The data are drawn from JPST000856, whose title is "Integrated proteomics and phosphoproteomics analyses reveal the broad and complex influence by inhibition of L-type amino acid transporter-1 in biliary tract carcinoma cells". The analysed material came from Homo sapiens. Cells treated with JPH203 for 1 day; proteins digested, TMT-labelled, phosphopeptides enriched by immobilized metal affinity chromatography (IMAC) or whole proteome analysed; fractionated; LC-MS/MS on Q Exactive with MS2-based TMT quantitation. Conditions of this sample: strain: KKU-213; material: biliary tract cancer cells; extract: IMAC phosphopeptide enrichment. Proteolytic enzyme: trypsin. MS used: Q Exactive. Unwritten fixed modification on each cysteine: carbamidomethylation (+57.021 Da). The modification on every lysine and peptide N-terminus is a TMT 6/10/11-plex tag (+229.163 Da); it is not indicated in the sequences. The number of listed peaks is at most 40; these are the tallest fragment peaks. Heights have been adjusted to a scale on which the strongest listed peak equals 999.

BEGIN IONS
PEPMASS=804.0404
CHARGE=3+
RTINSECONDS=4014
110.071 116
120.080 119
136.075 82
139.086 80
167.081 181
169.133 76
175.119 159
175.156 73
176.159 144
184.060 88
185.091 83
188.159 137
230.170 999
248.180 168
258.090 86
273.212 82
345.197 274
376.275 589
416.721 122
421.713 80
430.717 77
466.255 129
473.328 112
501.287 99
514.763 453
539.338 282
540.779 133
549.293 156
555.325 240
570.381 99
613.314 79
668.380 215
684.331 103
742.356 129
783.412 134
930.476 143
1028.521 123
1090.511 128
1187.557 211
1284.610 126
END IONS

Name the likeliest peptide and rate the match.
DERETVS(+79.97)PPCFDEYK - probable; DERET(+79.97)VSPPCFDEYK - outside chance
The doubt is over which residue is modified.

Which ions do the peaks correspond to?
120.080 = immonium F, 136.075 = immonium Y, 230.170 = tag ion, 258.090 = int(PC), 345.197 = b1, 376.275 = y1, 421.713 = b5-18^2, 430.717 = b5^2, 514.763 = b7-98^2, 539.338 = y2, 613.314 = b3-17, 668.380 = y3, 742.356 = b4-17, 783.412 = y4, 930.476 = y5, 1028.521 = b7-98, 1090.511 = y6, 1187.557 = y7, 1284.610 = y8

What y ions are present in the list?
y1, y2, y3, y4, y5, y6, y7 and y8.

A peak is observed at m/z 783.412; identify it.
mz=783.412; ion=y4; description=the last 4 residues (DEYK), charge 1+

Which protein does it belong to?
PR domain zinc finger protein 2 (PRDM2, Q13029), residues 790 to 804.